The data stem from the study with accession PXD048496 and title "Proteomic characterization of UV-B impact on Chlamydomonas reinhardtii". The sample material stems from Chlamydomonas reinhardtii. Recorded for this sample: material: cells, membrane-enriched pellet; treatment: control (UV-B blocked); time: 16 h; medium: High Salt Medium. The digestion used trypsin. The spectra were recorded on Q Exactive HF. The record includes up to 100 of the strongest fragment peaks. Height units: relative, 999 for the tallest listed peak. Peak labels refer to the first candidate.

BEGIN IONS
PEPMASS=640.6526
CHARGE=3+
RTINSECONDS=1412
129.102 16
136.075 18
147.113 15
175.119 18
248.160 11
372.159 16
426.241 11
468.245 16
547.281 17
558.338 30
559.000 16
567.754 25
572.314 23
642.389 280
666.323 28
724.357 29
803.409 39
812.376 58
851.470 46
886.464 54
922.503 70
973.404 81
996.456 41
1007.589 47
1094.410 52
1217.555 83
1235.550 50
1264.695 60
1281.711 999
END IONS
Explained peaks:
  147.113 y1 +K
  572.314 y4 +YYV
  812.376 b7
  567.754 b10++ +HAN
  1235.550 b11 +T
  129.102 y1-H2O
  1217.555 b11-H2O
  666.323 b12-NH3++
  136.075 Imm-Y
Call: [+27.9949]-ERPAC[+57.0215]AVHANTLYYVK, probability 30%